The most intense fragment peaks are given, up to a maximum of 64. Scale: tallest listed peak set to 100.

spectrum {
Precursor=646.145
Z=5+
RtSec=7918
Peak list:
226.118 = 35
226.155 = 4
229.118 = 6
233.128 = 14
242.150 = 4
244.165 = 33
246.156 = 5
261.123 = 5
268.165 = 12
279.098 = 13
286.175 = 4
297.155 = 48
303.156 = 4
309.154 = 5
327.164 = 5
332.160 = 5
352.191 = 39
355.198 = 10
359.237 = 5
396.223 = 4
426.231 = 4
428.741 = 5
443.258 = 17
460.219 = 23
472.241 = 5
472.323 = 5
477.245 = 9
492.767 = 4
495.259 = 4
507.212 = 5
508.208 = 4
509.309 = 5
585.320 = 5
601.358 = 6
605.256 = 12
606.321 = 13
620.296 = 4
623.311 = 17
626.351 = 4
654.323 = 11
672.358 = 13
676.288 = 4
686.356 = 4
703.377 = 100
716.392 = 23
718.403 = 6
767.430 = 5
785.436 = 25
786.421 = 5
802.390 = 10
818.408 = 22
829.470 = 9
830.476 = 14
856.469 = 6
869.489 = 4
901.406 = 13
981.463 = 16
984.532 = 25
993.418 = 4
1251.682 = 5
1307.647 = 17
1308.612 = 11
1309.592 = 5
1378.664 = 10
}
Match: DLKDLSIAQLATLAGIPQAPTQYDPYAQPK 0.99
Mods: none | Formula: C146H232N36O46 | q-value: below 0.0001 | Protein: Penicillin-binding protein PBP1A (pbp1a, A0AAX1K0V0) | Residues: 224-253 | Taxon: Streptococcus mutans | Precursor neutral mass: 3225.689 Da
Labelled peaks: internal PQ (226.118), y2-H2O (226.155), b2 (229.118), internal PY-CO (233.128), internal QL (242.150), y2 (244.165), internal PY (261.123), internal GIP (268.165), internal YD (279.098), internal LAT (286.175), internal PQA (297.155), internal PTQ-H2O (309.154), internal PTQ (327.164), internal PYA (332.160), y6(2+) (352.191), y3-NH3 (355.198), internal GIPQ (396.223), y4-NH3 (426.231), b8(2+) (428.741), y4 (443.258), internal PYAQ (460.219), b4 (472.241), b9(2+) (492.767), internal PQAPT (495.259), b5 (585.320), internal PTQYD (605.256), y5 (606.321), internal PQAPTQ (623.311), b12-H2O(2+) (626.351), y11(2+) (654.323), b6 (672.358), y6-NH3 (686.356), y6 (703.377), b14-H2O(2+) (718.403), b7-H2O (767.430), b7 (785.436), y14(2+) (802.390), y7 (818.408), b8 (856.469), y8 (981.463), b9 (984.532), b12-H2O (1251.682), y11 (1307.647), y12 (1378.664)

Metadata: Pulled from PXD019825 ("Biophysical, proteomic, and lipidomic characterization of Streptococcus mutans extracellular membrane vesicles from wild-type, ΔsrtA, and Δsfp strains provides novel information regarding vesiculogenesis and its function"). Source organism: Streptococcus mutans serotype C. Conditions of this sample: material: cytoplasmic membrane; medium: Terleckyj defined medium; genotype: srtA deletion. Enzyme used for proteolysis: trypsin. Instrument used: Q Exactive HF.